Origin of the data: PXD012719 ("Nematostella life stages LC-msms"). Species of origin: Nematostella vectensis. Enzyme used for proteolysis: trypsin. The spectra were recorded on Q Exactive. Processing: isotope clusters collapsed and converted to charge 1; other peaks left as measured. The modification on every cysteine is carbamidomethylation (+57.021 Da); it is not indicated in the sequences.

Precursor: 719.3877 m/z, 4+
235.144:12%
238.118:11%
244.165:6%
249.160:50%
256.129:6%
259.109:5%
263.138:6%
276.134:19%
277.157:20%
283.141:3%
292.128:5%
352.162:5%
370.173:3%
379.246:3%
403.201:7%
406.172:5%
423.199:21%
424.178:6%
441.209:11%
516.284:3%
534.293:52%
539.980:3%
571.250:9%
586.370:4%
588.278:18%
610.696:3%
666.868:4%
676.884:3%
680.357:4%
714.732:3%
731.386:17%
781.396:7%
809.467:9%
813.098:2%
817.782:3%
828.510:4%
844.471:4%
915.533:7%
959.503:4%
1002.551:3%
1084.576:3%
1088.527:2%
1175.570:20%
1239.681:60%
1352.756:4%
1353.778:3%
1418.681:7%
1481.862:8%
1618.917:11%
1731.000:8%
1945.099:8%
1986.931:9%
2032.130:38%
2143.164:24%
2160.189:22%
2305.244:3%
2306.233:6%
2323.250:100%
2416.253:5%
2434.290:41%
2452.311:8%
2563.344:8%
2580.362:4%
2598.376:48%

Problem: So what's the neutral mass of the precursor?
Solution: By the relation M = (m/z − 1.00728) × 4, M is 2873.522 Da.

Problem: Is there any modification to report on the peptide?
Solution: None.

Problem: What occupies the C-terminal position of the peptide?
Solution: Arginine, i.e. R.

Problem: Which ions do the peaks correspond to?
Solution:
586.370 y5
828.510 y7 +NK
1239.681 y11
1352.756 y12 +I
676.884 y12++
809.467 y14++ +HK
539.980 y14+++
1731.000 y15 +I
915.533 y16++ +V
610.696 y16+++
1945.099 y17 +D
2032.130 y18 +S
2160.189 y19 +Q
2323.250 y20 +Y
817.782 y21+++ +Q
2598.376 y22 +F
277.157 b2 +YI
2143.164 y19-NH3
2305.244 y20-H2O
2306.233 y20-NH3
2434.290 y21-NH3
2580.362 y22-H2O
249.160 a2
276.134 int. FQ
292.128 int. QY
379.246 int. IHK

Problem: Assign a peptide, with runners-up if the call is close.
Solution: YIFQYQSDVIHKIPNEANKQIGLR - almost certain